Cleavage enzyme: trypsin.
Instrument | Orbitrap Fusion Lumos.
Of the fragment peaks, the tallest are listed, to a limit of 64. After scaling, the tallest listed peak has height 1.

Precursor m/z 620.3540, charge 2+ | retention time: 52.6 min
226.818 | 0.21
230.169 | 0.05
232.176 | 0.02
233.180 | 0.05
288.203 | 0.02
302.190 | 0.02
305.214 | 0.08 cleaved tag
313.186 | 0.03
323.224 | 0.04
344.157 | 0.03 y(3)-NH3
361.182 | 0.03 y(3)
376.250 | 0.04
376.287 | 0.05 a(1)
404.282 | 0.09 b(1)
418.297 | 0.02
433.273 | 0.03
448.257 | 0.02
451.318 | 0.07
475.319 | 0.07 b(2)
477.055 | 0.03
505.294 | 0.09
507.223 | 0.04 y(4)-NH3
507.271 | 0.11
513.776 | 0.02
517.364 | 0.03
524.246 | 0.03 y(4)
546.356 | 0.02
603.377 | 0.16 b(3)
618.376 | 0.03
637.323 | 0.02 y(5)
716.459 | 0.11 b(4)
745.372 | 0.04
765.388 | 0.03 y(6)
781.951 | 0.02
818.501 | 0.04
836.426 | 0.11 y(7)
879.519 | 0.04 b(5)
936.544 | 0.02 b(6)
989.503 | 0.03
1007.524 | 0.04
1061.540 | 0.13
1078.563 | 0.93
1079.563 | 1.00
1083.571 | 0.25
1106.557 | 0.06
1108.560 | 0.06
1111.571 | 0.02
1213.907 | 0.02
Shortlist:
1. [+304.2071]-VAQLYGER - very high
Modifications: a TMTpro tag on the N-terminus | Molecular formula: C49[13C]7H91N13[15N]2O16 | Precursor mass error: -0.7 ppm | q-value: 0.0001 | Residues whose order the peaks leave open: E7-R8